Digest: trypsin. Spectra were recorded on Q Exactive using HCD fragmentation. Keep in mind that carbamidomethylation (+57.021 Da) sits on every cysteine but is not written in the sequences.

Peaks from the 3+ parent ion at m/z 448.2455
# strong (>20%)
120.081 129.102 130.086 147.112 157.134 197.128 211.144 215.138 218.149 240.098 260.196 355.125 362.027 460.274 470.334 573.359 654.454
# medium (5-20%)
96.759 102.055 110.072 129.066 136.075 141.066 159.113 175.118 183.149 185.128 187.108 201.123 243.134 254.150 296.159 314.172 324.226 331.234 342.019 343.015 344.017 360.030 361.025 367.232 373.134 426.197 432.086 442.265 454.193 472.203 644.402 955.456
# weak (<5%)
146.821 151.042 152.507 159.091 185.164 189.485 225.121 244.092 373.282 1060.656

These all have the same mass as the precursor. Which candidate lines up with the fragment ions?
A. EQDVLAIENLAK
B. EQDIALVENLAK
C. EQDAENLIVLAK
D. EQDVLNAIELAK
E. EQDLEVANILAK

Answer: D
Matches (b and y ions) = 5 for A, 4 for B, 4 for C, 8 for D and 4 for E.

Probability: 99%
Labelled peaks:
* 102.06 = a1
* 129.10 = y1-18
* 130.09 = y1-17
* 147.11 = y1
* 201.12 = y2-17
* 218.15 = y2
* 240.10 = b2-18
* 331.23 = y3
* 355.13 = b3-18
* 373.13 = b3
* 442.27 = y4-18
* 454.19 = b4-18
* 460.27 = y4
* 472.20 = b4
* 573.36 = y5
* 644.40 = y6
Further peaks fit a co-eluting peptide: EIAIPILK [z=2] - b2 243.13, y2 260.20, b3 314.17, y3 373.28, y4 470.33, y6 654.45